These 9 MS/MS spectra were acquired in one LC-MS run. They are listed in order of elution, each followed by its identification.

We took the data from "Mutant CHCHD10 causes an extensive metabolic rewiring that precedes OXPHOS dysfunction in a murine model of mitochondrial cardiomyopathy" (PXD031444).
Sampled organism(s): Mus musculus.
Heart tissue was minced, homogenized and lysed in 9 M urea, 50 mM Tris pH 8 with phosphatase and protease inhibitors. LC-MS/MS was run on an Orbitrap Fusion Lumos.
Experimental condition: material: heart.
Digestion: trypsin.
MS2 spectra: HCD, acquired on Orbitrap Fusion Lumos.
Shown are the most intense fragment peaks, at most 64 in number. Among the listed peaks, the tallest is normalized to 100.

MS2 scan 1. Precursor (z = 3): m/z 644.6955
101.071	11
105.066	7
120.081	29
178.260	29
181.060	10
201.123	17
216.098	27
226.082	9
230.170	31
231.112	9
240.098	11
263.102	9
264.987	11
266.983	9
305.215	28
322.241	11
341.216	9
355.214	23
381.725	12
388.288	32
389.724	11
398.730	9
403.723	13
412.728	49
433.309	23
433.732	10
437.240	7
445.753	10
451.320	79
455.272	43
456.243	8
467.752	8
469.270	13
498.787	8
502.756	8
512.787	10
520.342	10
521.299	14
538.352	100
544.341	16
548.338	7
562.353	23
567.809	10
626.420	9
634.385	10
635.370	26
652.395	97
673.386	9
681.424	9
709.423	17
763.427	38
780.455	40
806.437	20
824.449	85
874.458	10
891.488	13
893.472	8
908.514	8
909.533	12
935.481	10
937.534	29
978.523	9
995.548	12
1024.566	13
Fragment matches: imm(Q) 101.071, imm(F) 120.081, internal IS 201.123, internal SQ 216.098, internal FD 263.102, intact tag 305.215, b3++ 355.214, y4-H2O++ 381.725, b4-H2O++ 403.723, b4++ 412.728, b1 433.309, y5-H2O++ 445.753, y1 451.320, b5++ 469.270, b6++ 512.787, y2-H2O 520.342, y2 538.352, b2-H2O 544.341, b2 562.353, b7-H2O++ 567.809, y3-H2O 634.385, y3-NH3 635.370, y3 652.395, a3 681.424, b3 709.423, y4-NH3 763.427, y4 780.455, b4-H2O 806.437, b4 824.449, y5-NH3 891.488, y5 908.514, a5 909.533, b5 937.534, y6-NH3 978.523, y6 995.548, b6 1024.566
Assignment: [TMTpro]-KEFDISQQNSK[TMTpro] (probable)
Modified residues: a TMTpro tag on the N-terminus and a TMTpro tag on K11; Elemental formula: C72[13C]14H140N18[15N]4O27; Calculated mass: 1931.0609 Da; Cleavages seen: 10 of 10

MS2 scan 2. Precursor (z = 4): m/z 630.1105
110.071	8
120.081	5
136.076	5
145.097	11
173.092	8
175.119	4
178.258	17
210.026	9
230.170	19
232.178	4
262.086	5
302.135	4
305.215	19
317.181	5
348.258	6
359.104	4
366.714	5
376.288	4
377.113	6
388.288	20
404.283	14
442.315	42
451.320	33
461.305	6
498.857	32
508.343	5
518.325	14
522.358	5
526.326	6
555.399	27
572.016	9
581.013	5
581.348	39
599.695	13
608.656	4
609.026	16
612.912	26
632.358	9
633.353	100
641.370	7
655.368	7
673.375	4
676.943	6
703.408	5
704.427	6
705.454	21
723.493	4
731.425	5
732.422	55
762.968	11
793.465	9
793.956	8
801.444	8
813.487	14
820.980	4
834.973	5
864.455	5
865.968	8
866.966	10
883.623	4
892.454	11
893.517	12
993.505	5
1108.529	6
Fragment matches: internal C[Carbamidomethyl]T 262.086, intact tag 305.215, internal C[Carbamidomethyl]TN[Deamidated]-H2O 359.104, a1 376.288, internal C[Carbamidomethyl]TN[Deamidated] 377.113, b1 404.283, y2++ 442.315, y1 451.320, y3++ 498.857, b2 518.325, y4++ 555.399, y5++ 612.912, b3 633.353, y6++ 676.943, a4 704.427, y7++ 705.454, b4 732.422, y8++ 762.968, y9++ 813.487, a5 864.455, y2 883.623, b5 892.454, b6 993.505, b7 1108.529
Assignment: [TMTpro]-VNDVC[Carbamidomethyl]TN[Deamidated]GQDLIK[TMTpro]K[TMTpro] (secure)
Modified residues: a TMTpro tag on the N-terminus, carbamidomethylation on C5, deamidation on N7, a TMTpro tag on K13 and a TMTpro tag on K14; Elemental formula: C90[13C]21H188N22[15N]6O34S; Calculated mass: 2516.4090 Da; Cleavages seen: 13 of 13

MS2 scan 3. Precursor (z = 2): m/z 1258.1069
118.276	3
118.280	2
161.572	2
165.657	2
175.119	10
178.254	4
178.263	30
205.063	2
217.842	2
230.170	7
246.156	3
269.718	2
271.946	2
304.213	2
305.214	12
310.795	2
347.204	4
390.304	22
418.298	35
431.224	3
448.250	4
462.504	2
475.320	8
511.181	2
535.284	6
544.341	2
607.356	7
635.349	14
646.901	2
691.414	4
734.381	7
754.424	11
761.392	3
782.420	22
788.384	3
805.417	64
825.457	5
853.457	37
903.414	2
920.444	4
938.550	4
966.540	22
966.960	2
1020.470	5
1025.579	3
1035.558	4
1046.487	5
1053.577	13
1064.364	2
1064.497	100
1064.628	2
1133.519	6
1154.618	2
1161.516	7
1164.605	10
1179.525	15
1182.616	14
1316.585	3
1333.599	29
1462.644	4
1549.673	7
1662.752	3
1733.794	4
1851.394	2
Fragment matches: y1 175.119, y2 246.156, intact tag 305.214, y3 347.204, a1 390.304, b1 418.298, y4-NH3 431.224, y4 448.250, b2 475.320, y5 535.284, a3 607.356, b3 635.349, y8 734.381, a4 754.424, b4 782.420, y9-NH3 788.384, y9 805.417, a5 825.457, b5 853.457, y10-NH3 903.414, y10 920.444, a6 938.550, b6 966.540, a7 1025.579, b7-H2O 1035.558, y12-H2O 1046.487, b7 1053.577, y12 1064.497, a8 1154.618, y13-H2O 1161.516, b8-H2O 1164.605, y13 1179.525, b8 1182.616, y15 1333.599, y16 1462.644, y17 1549.673, y18 1662.752, y19 1733.794
Assignment: [TMTpro]-IGC[Carbamidomethyl]FALSEPGN[Deamidated]GSDAGAASTTAR (secure)
Modified residues: a TMTpro tag on the N-terminus, carbamidomethylation on C3 and deamidation on N11; Elemental formula: C98[13C]7H168N28[15N]2O39S; Calculated mass: 2514.1981 Da; Cleavages seen: 18 of 22

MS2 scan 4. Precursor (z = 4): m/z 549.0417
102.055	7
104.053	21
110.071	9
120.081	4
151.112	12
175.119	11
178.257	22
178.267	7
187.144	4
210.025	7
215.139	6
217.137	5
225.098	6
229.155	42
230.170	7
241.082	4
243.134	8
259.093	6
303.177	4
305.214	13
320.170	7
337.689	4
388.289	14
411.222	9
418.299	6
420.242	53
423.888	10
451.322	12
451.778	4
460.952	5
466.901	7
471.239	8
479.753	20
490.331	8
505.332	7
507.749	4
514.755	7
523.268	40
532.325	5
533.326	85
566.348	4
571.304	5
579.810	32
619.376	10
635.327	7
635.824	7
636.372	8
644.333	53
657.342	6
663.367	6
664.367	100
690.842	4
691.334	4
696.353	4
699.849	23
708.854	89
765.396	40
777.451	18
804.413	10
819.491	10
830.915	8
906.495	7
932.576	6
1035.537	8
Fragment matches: imm(E) 102.055, imm(M) 104.053, imm(H) 110.071, imm(F) 120.081, y1 175.119, internal IE-CO 215.139, internal SH 225.098, internal EE-H2O 241.082, internal IE 243.134, internal EE 259.093, y3 303.177, intact tag 305.214, y8+++ 320.170, y6++ 337.689, y7++ 411.222, b1 420.242, y8-NH3++ 471.239, y8++ 479.753, a2 505.332, y9-NH3++ 514.755, y9++ 523.268, b2 533.326, y10++ 579.810, y11-H2O++ 635.327, y11-NH3++ 635.824, a3 636.372, y11++ 644.333, y6-NH3 657.342, b3 664.367, y12-H2O++ 699.849, y12++ 708.854, y13++ 765.396, b4 777.451, y7-NH3 804.413, y14++ 830.915, b5 906.495, b6 1035.537
Assignment: [TMTpro]-DIMIEELSHFSNR[Methyl]GAR (probable)
Modified residues: a TMTpro tag on the N-terminus and methylation on R13; Elemental formula: C88[13C]7H154N26[15N]2O29S; Calculated mass: 2192.1333 Da; Cleavages seen: 12 of 15

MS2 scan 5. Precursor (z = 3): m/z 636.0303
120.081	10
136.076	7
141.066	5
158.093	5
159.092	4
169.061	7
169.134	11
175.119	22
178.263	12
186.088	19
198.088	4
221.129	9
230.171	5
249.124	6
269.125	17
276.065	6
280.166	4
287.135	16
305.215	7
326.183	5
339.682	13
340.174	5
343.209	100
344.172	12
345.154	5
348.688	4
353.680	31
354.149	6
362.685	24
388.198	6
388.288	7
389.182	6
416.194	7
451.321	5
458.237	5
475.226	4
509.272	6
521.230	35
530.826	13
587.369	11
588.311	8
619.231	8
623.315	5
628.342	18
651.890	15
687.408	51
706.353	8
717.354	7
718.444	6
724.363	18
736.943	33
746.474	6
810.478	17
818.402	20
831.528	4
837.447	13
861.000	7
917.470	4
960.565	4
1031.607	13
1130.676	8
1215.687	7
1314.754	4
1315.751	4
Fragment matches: imm(F) 120.081, a2 158.093, b2-NH3 169.061, y1 175.119, b2 186.088, internal TF-CO 221.129, internal TF 249.124, b3-H2O 269.125, b3 287.135, intact tag 305.215, y3-NH3 326.183, y3 343.209, b4-H2O 416.194, y4 458.237, y7++ 530.826, y8++ 587.369, y6 628.342, y9++ 651.890, y10++ 687.408, internal K[TMTpro]GLD 718.444, y11++ 736.943, internal AELK[TMTpro] 746.474, y12++ 810.478, y13++ 861.000
Assignment: ANTFVAELK[TMTpro]GLDPAR (secure)
Modified residues: a TMTpro tag on K9; Elemental formula: C79[13C]7H141N21[15N]2O25; Calculated mass: 1905.0645 Da; Cleavages seen: 11 of 14

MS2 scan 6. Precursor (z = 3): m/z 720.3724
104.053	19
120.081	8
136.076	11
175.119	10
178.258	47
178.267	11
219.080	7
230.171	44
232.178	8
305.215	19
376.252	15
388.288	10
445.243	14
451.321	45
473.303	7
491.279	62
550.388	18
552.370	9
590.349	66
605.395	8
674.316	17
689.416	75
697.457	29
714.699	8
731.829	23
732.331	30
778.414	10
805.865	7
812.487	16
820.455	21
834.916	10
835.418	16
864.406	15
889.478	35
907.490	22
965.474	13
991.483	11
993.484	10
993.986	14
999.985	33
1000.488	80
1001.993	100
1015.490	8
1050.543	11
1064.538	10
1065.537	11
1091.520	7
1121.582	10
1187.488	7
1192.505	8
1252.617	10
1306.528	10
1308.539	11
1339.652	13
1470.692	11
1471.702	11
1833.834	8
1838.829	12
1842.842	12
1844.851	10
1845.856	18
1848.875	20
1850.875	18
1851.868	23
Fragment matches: imm(M) 104.053, imm(F) 120.081, intact tag 305.215, b1 376.252, y1 451.321, b2 491.279, y2 550.388, b3 590.349, b4 689.416, y3 697.457, precursor-NH3+++ 714.699, y4 812.487, b5 820.455, y12++ 834.916, y12++ M+1 835.418, b6-H2O 889.478, b6 907.490, y6 1050.543, y7 1121.582, y8 1252.617, y9 1339.652, y10 1470.692, y10 M+1 1471.702
Assignment: [TMTpro]-ADVVMSMATDDFVK[TMTpro] plus a sodium ion in place of a proton (+21.982 Da), site not determined (probable)

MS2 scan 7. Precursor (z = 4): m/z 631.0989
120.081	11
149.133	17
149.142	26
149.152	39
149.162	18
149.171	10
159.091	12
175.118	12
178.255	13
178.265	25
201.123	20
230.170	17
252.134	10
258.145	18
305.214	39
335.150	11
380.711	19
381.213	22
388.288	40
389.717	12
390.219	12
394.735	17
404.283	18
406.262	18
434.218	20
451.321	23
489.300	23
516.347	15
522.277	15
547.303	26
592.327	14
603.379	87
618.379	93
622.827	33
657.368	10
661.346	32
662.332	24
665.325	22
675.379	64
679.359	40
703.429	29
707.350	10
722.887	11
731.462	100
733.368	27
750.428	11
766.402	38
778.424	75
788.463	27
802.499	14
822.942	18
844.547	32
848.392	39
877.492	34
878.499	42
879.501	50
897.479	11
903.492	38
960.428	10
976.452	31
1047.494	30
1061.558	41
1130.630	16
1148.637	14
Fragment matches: imm(F) 120.081, intact tag 305.214, b1 406.262, y1 451.321, b3 592.327, y8++ 622.827, b4-H2O 661.346, b4 679.359, y10++ 722.887, a5 750.428, y11++ 766.402, b5 778.424, y12++ 822.942, b6 877.492
Assignment: [TMTpro]-TGESVVLSSIPLPSDDFK[TMTpro], carrying a sodium ion in place of a proton (+21.982 Da) at an undetermined site (probable)

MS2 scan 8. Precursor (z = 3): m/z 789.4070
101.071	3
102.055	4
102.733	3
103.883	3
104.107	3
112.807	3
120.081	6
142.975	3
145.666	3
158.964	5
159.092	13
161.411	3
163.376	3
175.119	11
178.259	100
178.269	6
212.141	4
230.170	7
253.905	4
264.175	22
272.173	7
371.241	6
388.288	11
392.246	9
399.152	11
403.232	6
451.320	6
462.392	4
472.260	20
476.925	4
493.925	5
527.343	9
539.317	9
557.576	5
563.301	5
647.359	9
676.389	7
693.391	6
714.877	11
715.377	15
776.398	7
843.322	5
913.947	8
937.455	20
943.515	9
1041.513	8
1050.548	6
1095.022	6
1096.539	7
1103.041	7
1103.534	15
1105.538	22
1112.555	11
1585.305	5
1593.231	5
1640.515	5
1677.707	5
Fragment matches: imm(E) 102.055, imm(F) 120.081, imm(W) 159.092, y1 175.119, y4++ 264.175, y2 272.173, y3 371.241, b1 392.246, internal PGED 399.152, y8++ 472.260, y4 527.343, b2 539.317, b4 693.391, y12++ 714.877, y12++ M+1 715.377, y16++ 913.947, b6 937.455, y8 943.515, y9-NH3 1041.513, b7 1050.548, y10-NH3 1112.555
Assignment: [TMTpro]-SFPGEDIWADVMADRVPR picked at isotope +1 (secure)
Modified residues: a TMTpro tag on the N-terminus; Elemental formula: C99[13C]7H162N26[15N]2O31S; Calculated mass: 2364.1857 Da; Cleavages seen: 10 of 17

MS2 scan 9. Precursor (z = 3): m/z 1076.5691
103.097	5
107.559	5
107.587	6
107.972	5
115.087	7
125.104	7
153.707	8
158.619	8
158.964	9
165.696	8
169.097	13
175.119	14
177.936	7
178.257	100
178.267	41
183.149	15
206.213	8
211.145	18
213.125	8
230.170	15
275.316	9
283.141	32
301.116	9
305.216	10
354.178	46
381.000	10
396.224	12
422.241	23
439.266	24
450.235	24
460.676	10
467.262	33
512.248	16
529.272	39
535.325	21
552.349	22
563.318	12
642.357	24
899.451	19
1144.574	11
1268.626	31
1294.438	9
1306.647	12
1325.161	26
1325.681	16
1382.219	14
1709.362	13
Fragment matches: y1 175.119, a2 183.149, b2 211.145, internal PAN 283.141, intact tag 305.216, internal PANA 354.178, b4 396.224, a5 439.266, y7++ 450.235, b5 467.262, y4-NH3 512.248, y4 529.272, b6-NH3 563.318, y5 642.357, y7 899.451, y10 1306.647
Assignment: LPANALLGEENK[TMTpro]GFYYLMQELPQER (probable)
Modified residues: a TMTpro tag on K12; Elemental formula: C140[13C]7H228N34[15N]2O43S; Calculated mass: 3226.6657 Da; Cleavages seen: 8 of 24